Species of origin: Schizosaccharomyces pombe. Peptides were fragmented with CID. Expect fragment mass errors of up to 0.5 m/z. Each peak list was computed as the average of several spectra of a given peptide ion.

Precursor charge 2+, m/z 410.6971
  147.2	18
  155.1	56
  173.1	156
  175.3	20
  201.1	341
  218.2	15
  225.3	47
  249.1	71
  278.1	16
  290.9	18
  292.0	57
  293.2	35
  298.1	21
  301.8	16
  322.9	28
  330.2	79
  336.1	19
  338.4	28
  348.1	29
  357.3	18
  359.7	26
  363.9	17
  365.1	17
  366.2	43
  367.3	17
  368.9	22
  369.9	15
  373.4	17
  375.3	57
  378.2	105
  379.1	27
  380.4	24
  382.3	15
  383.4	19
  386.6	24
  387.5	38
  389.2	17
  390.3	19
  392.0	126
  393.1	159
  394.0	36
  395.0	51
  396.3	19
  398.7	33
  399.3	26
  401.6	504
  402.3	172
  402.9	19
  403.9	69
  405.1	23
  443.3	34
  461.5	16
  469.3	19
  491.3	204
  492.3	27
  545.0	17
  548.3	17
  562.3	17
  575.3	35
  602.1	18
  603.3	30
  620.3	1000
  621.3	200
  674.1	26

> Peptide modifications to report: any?
Yep: carbamidomethylation on C5.

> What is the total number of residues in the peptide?
7 residues in total.

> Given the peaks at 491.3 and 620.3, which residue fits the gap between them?
Measured gap 129.0 versus residue mass 129.0: a match to glutamate (E).

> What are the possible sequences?
1) AEEIC[+57.0215]AK (very high)

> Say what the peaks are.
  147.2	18 [none]
  155.1	56 [none]
  173.1	156 [a2]
  175.3	20 [none]
  201.1	341 [b2]
  218.2	15 [none]
  225.3	47 [none]
  249.1	71 [none]
  278.1	16 [none]
  290.9	18 [none]
  292.0	57 [none]
  293.2	35 [none]
  298.1	21 [none]
  301.8	16 [none]
  322.9	28 [none]
  330.2	79 [b3]
  336.1	19 [none]
  338.4	28 [none]
  348.1	29 [none]
  357.3	18 [none]
  359.7	26 [none]
  363.9	17 [none]
  365.1	17 [none]
  366.2	43 [none]
  367.3	17 [none]
  368.9	22 [none]
  369.9	15 [none]
  373.4	17 [none]
  375.3	57 [none]
  378.2	105 [y3]
  379.1	27 [y3 isotope]
  380.4	24 [none]
  382.3	15 [none]
  383.4	19 [none]
  386.6	24 [none]
  387.5	38 [none]
  389.2	17 [none]
  390.3	19 [none]
  392.0	126 [none]
  393.1	159 [none]
  394.0	36 [none]
  395.0	51 [none]
  396.3	19 [none]
  398.7	33 [none]
  399.3	26 [none]
  401.6	504 [prec-H2O(2+)]
  402.3	172 [none]
  402.9	19 [none]
  403.9	69 [none]
  405.1	23 [none]
  443.3	34 [b4]
  461.5	16 [none]
  469.3	19 [none]
  491.3	204 [y4]
  492.3	27 [y4 isotope]
  545.0	17 [none]
  548.3	17 [none]
  562.3	17 [none]
  575.3	35 [a5]
  602.1	18 [none]
  603.3	30 [none]
  620.3	1000 [y5]
  621.3	200 [y5 isotope]
  674.1	26 [none]

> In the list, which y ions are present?
y3, y4 and y5.

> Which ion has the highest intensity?
The signal at m/z 620.3 is annotated y5: the last 5 residues (EICAK), charge 1+.